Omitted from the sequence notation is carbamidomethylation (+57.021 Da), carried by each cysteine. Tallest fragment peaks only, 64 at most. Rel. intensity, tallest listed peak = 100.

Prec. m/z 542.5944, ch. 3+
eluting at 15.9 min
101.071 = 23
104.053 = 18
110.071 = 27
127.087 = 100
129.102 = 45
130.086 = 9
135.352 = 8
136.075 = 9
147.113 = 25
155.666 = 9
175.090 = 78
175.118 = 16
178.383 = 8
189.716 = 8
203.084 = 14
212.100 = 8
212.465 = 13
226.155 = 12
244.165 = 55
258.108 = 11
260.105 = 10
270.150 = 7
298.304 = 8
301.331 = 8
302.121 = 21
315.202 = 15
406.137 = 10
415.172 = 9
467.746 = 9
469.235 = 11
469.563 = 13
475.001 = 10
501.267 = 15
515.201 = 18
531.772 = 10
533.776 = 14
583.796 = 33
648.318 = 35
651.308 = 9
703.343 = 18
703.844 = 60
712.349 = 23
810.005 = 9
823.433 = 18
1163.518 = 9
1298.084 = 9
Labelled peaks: y1 = 147.113, y2 = 244.165, y3 = 315.202, y5 = 501.267, y8 = 823.433, y11++ = 583.796, y12++ = 648.318, y13++ = 712.349, b2 = 203.084, y1-H2O = 129.102, y1-NH3 = 130.086, y2-H2O = 226.155, y10-NH3++ = 531.772, y13-H2O++ = 703.343, a2 = 175.090, internal QE = 258.108, internal MQ = 260.105, immonium Q = 101.071, immonium M = 104.053, immonium H = 110.071
Putative IDs:
#1 AMQESQQGHKGEAPK (prob. 99%)
Modifications: none; Elemental formula: C66H108N22O24S; Calculated monoisotopic mass: 1624.7628 Da; Error: -0.8 ppm; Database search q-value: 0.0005; Organism: Mus musculus; Neutral mass: 1624.761 Da; Stretches of unproven order: A1-M2, S5-Q7, G8-K10, G11-E12

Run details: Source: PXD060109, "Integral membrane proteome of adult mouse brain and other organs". The sample was obtained from Mus musculus. Recorded for this sample: genotype: wild type; material: forebrain; extract: integral membrane fraction (carbonate-extracted); time: adult. Proteins were cut into peptides with trypsin.